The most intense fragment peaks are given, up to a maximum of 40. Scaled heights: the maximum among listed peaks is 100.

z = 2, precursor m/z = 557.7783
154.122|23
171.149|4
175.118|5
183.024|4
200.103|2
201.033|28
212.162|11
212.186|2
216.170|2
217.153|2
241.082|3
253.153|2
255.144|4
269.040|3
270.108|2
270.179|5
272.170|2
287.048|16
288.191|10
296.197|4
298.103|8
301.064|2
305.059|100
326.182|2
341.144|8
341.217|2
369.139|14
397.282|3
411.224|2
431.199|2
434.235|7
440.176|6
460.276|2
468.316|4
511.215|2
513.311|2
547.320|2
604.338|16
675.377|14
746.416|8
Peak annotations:
ion	m/z
y6	604.338
b4	369.139
y7	675.377
b3	298.103
a4	341.144
y8	746.416
y4	434.235
b5	440.176
y1	175.118
b2	241.082
a3	270.108
b6	511.215
y5	547.320
int. GAA	200.103
Ranked matches:
  (pyro)-QEGAAAGLGTTR (0.99)
Modified residues: cyclisation to pyroglutamate on the N-terminus
Molecular formula: C45H75N15O18
Calculated monoisotopic mass: 1113.5415 Da
Share of listed intensity explained: 28%
Cleavages seen: 8 of 11
Protein match: Uncharacterized protein (CHLRE_09g399104v5, A0A2K3DEV1)
Taxon: Chlamydomonas reinhardtii
Neutral mass: 1113.542 Da

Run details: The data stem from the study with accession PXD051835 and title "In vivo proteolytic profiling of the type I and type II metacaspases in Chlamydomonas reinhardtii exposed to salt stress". The sample material stems from Chlamydomonas reinhardtii. Conditions of this sample: material: cells; extract: N-terminal peptides enriched by strong cation exchange; mix: wild type (light label) and metacaspase mutant (heavy label). The digestion used trypsin. The peptide ions were fragmented by HCD; the mass spectrometer was Q Exactive HF.